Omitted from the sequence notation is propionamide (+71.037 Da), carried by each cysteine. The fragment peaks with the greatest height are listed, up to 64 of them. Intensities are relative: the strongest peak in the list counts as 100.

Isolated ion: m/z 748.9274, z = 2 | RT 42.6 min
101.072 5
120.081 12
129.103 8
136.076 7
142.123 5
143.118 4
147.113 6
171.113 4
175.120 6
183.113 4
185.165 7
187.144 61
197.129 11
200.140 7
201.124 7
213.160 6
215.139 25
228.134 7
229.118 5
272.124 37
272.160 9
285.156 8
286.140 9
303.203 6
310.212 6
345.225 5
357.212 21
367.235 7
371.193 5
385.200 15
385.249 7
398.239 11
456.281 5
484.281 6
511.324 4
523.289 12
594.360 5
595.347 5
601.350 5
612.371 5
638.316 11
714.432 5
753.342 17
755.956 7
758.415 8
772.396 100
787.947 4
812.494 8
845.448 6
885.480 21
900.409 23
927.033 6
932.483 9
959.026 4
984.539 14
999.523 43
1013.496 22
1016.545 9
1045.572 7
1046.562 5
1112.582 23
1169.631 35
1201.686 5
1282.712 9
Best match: ITIGLNLPSNELGR
Certainty: 99%
Lower-ranked matches: none found
Monoisotopic mass: 1495.8358 Da; Mass error: +2.9 ppm; Explained intensity: 51%; Bonds covered: 8 of 13; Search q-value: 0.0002; Neutral mass: 1495.840 Da
Fragment ions: y7+ at 772.396; a2+ at 187.144; y9+ at 999.523; y11+ at 1169.631; b2+ at 215.139; y8+ at 885.480; b2-H2O+ at 197.129; internal IGLN at 398.239; y12+ at 1282.712; internal TIG at 272.160; internal GLN at 285.156; b4-H2O+ at 367.235; internal LN-CO at 200.140; internal LN at 228.134; b4+ at 385.249; y1+ at 175.120; b3-H2O+ at 310.212; b6-H2O+ at 594.360; y3+ at 345.225; b6-NH3+ at 595.347; b6+ at 612.371; internal IG at 171.113; internal IG-CO at 143.118

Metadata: Digestion of the proteins employed trypsin. Mass spectrometer: Q Exactive.